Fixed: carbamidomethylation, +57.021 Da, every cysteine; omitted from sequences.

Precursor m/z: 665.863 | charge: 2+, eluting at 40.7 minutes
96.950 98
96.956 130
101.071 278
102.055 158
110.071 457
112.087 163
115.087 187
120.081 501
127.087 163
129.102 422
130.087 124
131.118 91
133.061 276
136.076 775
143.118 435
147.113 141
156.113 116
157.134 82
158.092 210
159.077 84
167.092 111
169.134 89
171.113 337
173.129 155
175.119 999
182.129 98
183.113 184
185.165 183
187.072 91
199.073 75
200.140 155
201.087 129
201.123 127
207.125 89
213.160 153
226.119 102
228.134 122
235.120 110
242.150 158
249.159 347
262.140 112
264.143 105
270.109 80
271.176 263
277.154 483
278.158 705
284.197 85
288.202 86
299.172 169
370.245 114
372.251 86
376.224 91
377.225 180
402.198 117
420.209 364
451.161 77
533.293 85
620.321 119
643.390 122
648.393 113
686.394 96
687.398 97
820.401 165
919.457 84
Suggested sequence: LGIQVAESIGTDK
Confidence: secure
PTMs: none | Calculated monoisotopic mass: 1329.7140 Da | Neutral mass: 1329.711 Da
Fragment annotation: [(101.071, "Q immonium"), (102.055, "E immonium"), (129.102, "y1-H2O"), (130.087, "y1-NH3"), (143.118, "a2"), (147.113, "y1"), (171.113, "b2"), (262.140, "y2"), (284.197, "b3"), (402.198, "y4-H2O"), (420.209, "y4"), (533.293, "y5"), (620.321, "y6"), (820.401, "y8")]

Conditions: The proteins had been digested by trypsin. Fragmentation was carried out by HCD.